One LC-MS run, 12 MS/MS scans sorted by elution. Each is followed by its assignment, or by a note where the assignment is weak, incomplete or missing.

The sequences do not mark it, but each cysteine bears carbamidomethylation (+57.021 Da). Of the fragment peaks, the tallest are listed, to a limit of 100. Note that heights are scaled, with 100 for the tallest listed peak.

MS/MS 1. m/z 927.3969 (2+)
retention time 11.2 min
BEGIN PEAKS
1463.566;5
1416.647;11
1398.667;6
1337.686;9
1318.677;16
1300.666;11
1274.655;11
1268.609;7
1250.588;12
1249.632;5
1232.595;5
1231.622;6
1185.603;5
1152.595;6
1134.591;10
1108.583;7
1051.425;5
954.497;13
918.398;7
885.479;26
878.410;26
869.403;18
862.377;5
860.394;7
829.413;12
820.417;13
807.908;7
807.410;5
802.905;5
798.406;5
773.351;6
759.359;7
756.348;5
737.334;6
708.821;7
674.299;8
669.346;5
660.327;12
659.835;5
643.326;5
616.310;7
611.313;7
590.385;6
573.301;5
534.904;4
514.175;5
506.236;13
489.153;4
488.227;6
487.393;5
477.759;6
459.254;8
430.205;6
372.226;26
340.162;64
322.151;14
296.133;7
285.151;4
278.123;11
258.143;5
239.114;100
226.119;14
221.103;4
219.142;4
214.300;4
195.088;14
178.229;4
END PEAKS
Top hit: THTPS(ph)PTS(ph)PKSNSPQK (0.98)
Modifications: phosphorylation on S5 and phosphorylation on S8
Precursor mass error: +1.9 ppm
Ions assigned:
- b2, 239.114
- b3, 340.162
- y8, 885.479
- y3, 372.226
- p-98^2+, 878.410
- b3-18, 322.151
- internal PQ, 226.119
- y9-98, 954.497
- b5-98, 506.236
- y11, 1250.588
- y6, 660.327
- y13-98, 1416.647
- y4, 459.254
- p-18^2+, 918.398
- y14-98^2+, 759.359
- internal PKSNSP, 611.313
- y13-98^2+, 708.821
- y9-98^2+, 477.759
- y11-98, 1152.595
- y5, 573.301
- y2-17, 258.143
- b2-18, 221.103

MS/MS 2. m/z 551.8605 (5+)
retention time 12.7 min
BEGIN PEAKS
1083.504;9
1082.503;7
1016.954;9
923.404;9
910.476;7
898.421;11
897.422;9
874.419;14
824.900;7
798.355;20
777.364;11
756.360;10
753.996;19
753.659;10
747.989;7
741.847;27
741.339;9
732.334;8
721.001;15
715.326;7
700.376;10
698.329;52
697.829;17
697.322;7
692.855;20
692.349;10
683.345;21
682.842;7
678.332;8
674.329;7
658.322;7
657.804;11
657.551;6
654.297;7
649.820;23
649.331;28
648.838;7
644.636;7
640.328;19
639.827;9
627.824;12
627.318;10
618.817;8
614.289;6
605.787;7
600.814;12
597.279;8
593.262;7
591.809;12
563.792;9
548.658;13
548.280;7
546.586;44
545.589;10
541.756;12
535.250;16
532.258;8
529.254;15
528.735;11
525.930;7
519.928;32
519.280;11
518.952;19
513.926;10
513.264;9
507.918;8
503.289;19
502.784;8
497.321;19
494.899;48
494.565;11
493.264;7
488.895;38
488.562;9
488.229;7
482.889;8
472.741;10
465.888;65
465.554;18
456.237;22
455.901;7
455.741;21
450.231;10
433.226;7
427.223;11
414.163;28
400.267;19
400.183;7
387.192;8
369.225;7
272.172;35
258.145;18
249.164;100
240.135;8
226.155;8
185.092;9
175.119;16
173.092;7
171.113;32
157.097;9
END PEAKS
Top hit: KGASREPGEEADKPS(ph)PEPGSGDPKPR (0.90)
Modifications: phosphorylation on S15
Precursor mass error: +1.8 ppm
Ions assigned:
- y4^2+, 249.164
- y2, 272.172
- internal PGSGD, 414.163
- y9^2+, 455.741
- y3, 400.267
- b22^3+ isotope, 753.996
- y4, 497.321
- y1, 175.119
- b17-98^2+, 874.419
- b22^3+, 753.659
- b17^2+, 923.404
- b3-17, 240.135
- b13^2+, 678.332
- y9, 910.476
- b12^2+, 614.289

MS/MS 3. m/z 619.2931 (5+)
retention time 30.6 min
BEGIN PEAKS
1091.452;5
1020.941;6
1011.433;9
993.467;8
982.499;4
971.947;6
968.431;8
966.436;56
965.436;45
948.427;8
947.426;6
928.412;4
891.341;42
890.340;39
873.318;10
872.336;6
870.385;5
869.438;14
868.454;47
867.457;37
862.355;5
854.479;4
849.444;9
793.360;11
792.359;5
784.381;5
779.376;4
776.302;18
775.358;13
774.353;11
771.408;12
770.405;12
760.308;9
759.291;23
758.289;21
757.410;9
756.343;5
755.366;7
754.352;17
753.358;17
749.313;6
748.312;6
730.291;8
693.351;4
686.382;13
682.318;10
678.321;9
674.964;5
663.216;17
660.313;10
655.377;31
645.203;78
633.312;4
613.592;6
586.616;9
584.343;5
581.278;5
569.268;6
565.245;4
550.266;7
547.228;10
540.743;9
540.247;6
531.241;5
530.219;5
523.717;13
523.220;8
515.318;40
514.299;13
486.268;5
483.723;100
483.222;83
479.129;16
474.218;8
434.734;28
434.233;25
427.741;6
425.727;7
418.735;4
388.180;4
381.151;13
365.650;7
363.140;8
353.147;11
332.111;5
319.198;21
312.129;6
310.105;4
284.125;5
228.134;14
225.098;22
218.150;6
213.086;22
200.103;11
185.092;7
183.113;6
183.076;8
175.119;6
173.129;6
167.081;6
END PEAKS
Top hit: AQPSDNAPEKGNKS(ph)PSPPPDGSPAATPEIR (0.25); or AQPSDNAPEKGNKSPS(ph)PPPDGSPAATPEIR (0.20); or AQPS(ph)DNAPEKGNKSPSPPPDGSPAATPEIR (0.10); or AQPSDNAPEKGNKSPSPPPDGS(ph)PAATPEIR (0.05)
Too few site-determining ions to place the modification firmly.
Ions assigned, assuming the first:
- y6, 686.382
- y4, 514.299
- b2, 200.103
- b13-18^2+, 660.313
- y7, 757.410
- b2-17, 183.076
- y8^2+, 427.741
- y1, 175.119
- y8, 854.479
- y8-18^2+, 418.735

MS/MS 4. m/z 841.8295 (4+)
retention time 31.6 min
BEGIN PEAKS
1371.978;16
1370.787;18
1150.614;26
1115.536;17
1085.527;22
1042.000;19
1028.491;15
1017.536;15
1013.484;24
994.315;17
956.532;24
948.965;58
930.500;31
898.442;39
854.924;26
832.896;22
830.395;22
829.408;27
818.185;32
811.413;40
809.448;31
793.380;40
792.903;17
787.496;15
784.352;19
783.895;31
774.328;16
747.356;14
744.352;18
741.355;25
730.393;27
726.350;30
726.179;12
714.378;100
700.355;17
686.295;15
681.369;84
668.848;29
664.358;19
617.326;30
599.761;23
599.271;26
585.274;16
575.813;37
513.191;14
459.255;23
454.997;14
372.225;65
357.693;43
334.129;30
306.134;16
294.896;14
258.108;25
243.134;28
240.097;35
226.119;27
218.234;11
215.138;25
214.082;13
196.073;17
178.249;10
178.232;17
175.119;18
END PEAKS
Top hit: ELVGDTGS(ph)QEGDNEQPSGSET(ph)EEDPSASPQK (0.10); or ELVGDTGS(ph)QEGDNEQPS(ph)GSETEEDPSASPQK (0.10); or ELVGDTGSQEGDNEQPS(ph)GSET(ph)EEDPSASPQK (0.05); or ELVGDTGS(ph)QEGDNEQPSGS(ph)ETEEDPSASPQK (0.05)
Too few site-determining ions to place the modification firmly.
Ions assigned, assuming the first:
- y7, 714.378
- y3, 372.225
- y7^2+, 357.693
- y6, 617.326
- b2, 243.134
- y8, 829.408
- a2, 215.138
- y4, 459.255

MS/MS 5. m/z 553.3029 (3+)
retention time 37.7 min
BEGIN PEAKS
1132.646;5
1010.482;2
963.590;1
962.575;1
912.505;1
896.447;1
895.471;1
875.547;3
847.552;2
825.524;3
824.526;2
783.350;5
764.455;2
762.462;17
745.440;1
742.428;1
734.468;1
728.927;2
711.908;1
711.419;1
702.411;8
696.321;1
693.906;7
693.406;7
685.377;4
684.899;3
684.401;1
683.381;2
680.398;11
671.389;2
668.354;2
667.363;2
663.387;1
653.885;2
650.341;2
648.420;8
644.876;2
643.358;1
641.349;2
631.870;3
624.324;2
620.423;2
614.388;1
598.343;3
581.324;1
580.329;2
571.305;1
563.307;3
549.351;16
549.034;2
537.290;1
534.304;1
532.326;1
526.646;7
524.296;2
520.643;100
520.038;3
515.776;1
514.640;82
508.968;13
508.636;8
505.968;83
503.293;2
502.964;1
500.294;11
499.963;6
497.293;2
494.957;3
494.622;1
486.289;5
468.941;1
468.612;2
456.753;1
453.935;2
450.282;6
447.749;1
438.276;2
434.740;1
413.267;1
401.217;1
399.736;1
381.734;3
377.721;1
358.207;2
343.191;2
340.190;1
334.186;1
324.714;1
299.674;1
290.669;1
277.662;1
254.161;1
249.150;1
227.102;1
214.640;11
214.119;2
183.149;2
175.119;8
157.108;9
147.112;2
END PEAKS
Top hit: RPPVVVNLSTS(ph)PRR (0.95)
Modifications: phosphorylation on S11
Precursor mass error: +2.6 ppm
Ions assigned:
- p-98^3+, 520.643
- b7, 762.462
- b5, 549.351
- y3^2+, 214.640
- y1-18, 157.108
- b6, 648.420
- y13-98^2+, 702.411
- y1, 175.119
- b13-98^2+ isotope, 693.906
- b13-98^2+, 693.406
- b4, 450.282
- b11-98, 1132.646
- y6, 783.350
- y6-98, 685.377
- b7^2+, 381.734
- y5-98, 598.343
- b8, 875.547
- y4-98, 497.293
- internal VN, 214.119
- a6, 620.423
- y6-98^2+, 343.191
- y8, 1010.482
- a8, 847.552
- b8^2+, 438.276
- y12-98^2+, 653.885
- y4-98^2+, 249.150
- y8-98^2+, 456.753
- b2, 254.161
- y5, 696.321
- b9, 962.575
- y5-98^2+, 299.674
- b7-17, 745.440
- a7, 734.468
- b3-17, 334.186
- y8-98, 912.505
- b6^2+, 324.714
- y7-98^2+, 399.736

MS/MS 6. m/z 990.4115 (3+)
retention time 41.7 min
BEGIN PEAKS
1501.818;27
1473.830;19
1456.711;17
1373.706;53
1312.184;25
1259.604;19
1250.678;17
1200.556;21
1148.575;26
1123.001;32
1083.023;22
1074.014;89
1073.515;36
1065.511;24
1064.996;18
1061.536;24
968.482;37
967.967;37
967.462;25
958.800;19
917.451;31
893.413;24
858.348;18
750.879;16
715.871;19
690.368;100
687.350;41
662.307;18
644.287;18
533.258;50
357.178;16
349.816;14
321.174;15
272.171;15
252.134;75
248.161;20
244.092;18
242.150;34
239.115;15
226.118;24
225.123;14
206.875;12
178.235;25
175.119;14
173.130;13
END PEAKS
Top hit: LQDS(ph)SDPDTGSEEEVSSRLS(ph)PPHSPR (0.30); or LQDSS(ph)DPDTGSEEEVSSRLS(ph)PPHSPR (0.30); or LQDS(ph)SDPDTGSEEEVSS(ph)RLSPPHSPR (0.05); or LQDS(ph)SDPDTGSEEEVS(ph)SRLSPPHSPR (0.05)
Too few site-determining ions to place the modification firmly.
Ions assigned, assuming the first:
- y6, 690.368
- y20-98^2+ isotope, 1074.014
- y20-98^2+, 1073.515
- b2, 242.150
- b3, 357.178
- y2, 272.171
- b2-17, 225.123
- y1, 175.119

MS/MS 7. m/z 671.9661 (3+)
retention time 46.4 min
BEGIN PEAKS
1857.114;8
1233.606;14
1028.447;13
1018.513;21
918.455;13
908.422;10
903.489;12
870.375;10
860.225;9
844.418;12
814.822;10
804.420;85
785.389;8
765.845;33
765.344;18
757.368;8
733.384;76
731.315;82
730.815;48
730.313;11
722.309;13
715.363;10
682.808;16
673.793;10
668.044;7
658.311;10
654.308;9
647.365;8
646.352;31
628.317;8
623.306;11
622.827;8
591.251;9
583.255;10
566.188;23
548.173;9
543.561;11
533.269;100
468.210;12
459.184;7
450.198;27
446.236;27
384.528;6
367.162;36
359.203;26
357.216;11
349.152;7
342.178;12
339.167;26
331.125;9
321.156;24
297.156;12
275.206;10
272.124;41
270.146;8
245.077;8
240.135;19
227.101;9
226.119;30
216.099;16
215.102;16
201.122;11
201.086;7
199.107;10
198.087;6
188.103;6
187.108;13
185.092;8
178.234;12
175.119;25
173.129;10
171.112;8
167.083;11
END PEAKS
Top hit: (pyro)-QS(ph)SVTSQSQDVASLSSPSR (0.50); or (pyro)-QSS(ph)VTSQSQDVASLSSPSR (0.45)
Too few site-determining ions to place the modification firmly.
Ions assigned, assuming the first:
- y5, 533.269
- y8, 804.420
- y7, 733.384
- internal SSP, 272.124
- b4-98, 367.162
- y6, 646.352
- y4, 446.236
- y3, 359.203
- y1, 175.119
- b5, 566.188
- y10, 1018.513
- y12, 1233.606
- y3-17, 342.178
- y9, 903.489
- b5-98, 468.210
- b5-18, 548.173
- internal SQD, 331.125
- internal QSQD, 459.184

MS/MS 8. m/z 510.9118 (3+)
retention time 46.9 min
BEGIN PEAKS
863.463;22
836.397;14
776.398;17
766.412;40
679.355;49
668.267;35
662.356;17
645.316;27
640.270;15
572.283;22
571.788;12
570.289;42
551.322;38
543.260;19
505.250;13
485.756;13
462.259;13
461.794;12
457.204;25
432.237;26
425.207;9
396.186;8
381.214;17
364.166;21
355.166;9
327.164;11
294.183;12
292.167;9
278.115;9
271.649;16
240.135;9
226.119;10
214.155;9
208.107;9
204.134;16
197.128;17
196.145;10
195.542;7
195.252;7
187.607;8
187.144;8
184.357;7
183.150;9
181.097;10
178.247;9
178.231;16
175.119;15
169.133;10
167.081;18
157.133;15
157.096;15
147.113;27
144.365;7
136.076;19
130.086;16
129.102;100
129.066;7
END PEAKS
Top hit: S(ph)KDSGLPSQGLSFK (0.55); or SKDS(ph)GLPSQGLSFK (0.40)
Too few site-determining ions to place the modification firmly.
Ions assigned, assuming the first:
- y1-18, 129.102
- b6-98, 570.289
- y7, 766.412
- y5, 551.322
- b6, 668.267
- y1, 147.113
- y8^2+, 432.237
- b5-98, 457.204
- y8, 863.463
- y3, 381.214
- y6-17, 662.356
- y1-17, 130.086
- a6, 640.270
- y2, 294.183

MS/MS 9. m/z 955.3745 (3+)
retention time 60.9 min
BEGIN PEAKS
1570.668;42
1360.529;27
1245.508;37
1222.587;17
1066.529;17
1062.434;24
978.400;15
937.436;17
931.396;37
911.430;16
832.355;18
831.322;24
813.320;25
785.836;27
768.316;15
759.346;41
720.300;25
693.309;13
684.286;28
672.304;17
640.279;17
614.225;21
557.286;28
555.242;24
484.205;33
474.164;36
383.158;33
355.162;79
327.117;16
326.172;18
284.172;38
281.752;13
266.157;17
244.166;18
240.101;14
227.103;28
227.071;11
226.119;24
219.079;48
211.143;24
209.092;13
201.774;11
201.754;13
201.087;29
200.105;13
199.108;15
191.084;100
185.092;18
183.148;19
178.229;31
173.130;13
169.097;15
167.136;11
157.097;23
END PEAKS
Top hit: SMFPSCEGTAQPLDNS(ph)MGDSDCLHK (0.90)
Modifications: phosphorylation on S16
Precursor mass error: +2.0 ppm
Ions assigned:
- a2, 191.084
- b2, 219.079
- y14-98, 1570.668
- y6, 759.346
- y2, 284.172
- y8, 931.396
- y11-98, 1245.508
- internal PSCE, 474.164
- y4, 557.286
- y12-98, 1360.529
- y14-98^2+, 785.836
- y9, 1062.434
- internal PLD, 326.172

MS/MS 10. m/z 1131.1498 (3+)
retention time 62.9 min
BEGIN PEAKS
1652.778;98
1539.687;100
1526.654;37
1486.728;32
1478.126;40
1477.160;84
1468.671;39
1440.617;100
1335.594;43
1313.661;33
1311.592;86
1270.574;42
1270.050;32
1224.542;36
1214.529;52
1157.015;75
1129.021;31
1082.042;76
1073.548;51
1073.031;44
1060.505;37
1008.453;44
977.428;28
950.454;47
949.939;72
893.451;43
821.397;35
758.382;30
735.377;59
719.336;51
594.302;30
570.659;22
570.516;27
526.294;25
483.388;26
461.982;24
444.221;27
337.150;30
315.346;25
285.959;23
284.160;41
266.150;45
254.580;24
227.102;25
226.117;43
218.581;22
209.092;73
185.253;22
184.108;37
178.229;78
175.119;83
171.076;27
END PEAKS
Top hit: NKPSVLEDS(ph)S(ph)FEGAEGDRPEVTESINPGDR (0.60); or NKPS(ph)VLEDS(ph)SFEGAEGDRPEVTESINPGDR (0.15); or NKPS(ph)VLEDSS(ph)FEGAEGDRPEVTESINPGDR (0.15)
Too few site-determining ions to place the modification firmly.
Ions assigned, assuming the first:
- y1, 175.119
- y18^2+, 949.939
- y13^2+, 735.377
- b2-17, 226.117
- y27^2+, 1526.654
- y15^2+, 821.397
- y7, 758.382
- y4, 444.221
- b5, 526.294

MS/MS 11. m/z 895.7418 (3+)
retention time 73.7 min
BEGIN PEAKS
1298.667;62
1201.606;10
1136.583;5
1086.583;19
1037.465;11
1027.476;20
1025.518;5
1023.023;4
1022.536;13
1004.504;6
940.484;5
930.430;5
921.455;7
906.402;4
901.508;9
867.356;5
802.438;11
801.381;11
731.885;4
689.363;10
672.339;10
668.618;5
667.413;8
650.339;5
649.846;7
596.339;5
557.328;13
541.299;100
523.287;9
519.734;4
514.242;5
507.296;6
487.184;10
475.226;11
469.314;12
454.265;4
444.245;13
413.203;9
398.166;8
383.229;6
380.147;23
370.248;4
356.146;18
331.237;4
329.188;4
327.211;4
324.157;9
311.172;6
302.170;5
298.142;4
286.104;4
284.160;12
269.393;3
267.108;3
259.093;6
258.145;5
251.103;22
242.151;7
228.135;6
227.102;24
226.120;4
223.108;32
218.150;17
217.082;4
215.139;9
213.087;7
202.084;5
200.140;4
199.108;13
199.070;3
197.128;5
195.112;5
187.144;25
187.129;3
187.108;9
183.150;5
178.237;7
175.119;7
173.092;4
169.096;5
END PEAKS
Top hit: KLQVPTPEEMSNLT(ph)PESS(ph)PELAK (0.60); or KLQVPTPEEMSNLT(ph)PES(ph)SPELAK (0.25)
Too few site-determining ions to place the modification firmly.
Ions assigned, assuming the first:
- y2, 218.150
- y5, 557.328
- b9, 1022.536
- b4, 469.314
- y9, 1037.465
- b6, 667.413
- b10-17, 1136.583
- y2-18, 200.140
- b3, 370.248
- y3, 331.237

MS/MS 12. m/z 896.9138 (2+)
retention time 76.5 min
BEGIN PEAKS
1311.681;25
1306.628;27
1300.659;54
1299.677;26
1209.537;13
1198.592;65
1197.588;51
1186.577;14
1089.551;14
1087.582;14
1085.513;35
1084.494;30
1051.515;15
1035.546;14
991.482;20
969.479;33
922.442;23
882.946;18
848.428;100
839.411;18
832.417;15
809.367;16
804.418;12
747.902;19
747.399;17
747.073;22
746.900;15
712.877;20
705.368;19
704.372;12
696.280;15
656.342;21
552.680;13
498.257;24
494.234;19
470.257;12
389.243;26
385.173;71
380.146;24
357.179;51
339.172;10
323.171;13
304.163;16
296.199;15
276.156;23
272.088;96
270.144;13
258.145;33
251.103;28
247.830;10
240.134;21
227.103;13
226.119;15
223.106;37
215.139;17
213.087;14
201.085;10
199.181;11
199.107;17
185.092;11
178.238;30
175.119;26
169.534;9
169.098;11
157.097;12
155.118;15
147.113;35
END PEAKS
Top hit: SDS(ph)LILDHQWELEK (0.55); or S(ph)DSLILDHQWELEK (0.40)
Too few site-determining ions to place the modification firmly.
Ions assigned, assuming the first:
- b3-98, 272.088
- b4-98, 385.173
- y9 isotope, 1198.592
- y9, 1197.588
- y1, 147.113
- y2-18, 258.145
- y7, 969.479
- y8, 1084.494
- b11-98, 1306.628
- y3, 389.243
- b5-98, 498.257
- y2, 276.156
- b9-98, 991.482
- y12-98^2+ 2nd isotope, 747.902
- internal LDHQ, 494.234
- y12-98^2+ isotope, 747.399
- y12-98^2+, 746.900
- y6, 832.417
- y5, 704.372
- y13-98^2+, 804.418

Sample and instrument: Sample origin: Mus musculus. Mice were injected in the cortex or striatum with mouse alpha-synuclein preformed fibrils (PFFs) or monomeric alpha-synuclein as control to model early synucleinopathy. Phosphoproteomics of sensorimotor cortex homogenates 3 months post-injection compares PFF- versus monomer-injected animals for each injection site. The sample: strain: C57; material: sensorimotor cortex homogenate; treatment: monomeric alpha-synuclein (control); time: 3 months post-injection; extract: phosphopeptide enrichment (PolyMAC). Proteins were cut into peptides with trypsin. The spectra come from Orbitrap Fusion Lumos, and fragmentation was by HCD.